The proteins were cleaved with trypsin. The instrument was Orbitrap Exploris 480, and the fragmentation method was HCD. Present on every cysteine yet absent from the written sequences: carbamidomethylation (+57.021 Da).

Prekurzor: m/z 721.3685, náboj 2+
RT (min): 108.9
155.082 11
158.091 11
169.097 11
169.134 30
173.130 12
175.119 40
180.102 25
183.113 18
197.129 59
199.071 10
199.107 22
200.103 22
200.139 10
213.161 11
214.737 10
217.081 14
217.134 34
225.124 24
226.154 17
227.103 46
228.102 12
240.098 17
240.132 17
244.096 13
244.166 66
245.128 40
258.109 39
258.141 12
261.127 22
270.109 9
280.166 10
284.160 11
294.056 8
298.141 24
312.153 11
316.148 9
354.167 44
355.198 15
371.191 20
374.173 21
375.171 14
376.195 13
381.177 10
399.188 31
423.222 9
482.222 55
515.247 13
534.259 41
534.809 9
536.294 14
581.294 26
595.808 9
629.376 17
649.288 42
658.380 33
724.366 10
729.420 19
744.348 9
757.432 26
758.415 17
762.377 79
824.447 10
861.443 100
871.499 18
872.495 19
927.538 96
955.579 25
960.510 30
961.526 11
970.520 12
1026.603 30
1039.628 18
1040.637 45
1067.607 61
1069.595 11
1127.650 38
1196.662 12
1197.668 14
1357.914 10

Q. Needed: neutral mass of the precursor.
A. Subtract 1.00728 from the m/z and multiply the result by 2: 1440.722 Da.

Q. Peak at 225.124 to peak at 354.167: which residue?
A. The two peaks differ by 129.043; this matches glutamate (E), residue mass 129.043.

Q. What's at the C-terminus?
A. Arginine, R.

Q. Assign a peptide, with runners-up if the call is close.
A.
  [Gln->pyro-Glu]-QLEQVVLDASGGSR	very high

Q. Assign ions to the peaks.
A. {"158.091": "y(1)-NH3", "175.119": "y(1)", "197.129": "a(2)", "225.124": "b(2)", "245.128": "y(2)-NH3", "316.148": "y(7)-H2O²⁺", "354.167": "b(3)", "371.191": "internal-LEQ", "376.195": "y(4)", "482.222": "b(4)", "534.259": "y(6)", "581.294": "b(5)", "649.288": "y(7)", "762.377": "y(8)", "861.443": "y(9)", "960.510": "y(10)"}
Another precursor seems to contribute: DTVTVGIQNLLNR (2+), giving b(2) 217.081, y(5) 629.376, y(6) 757.432, y(8) 927.538, y(9) 1026.603, y(10) 1127.650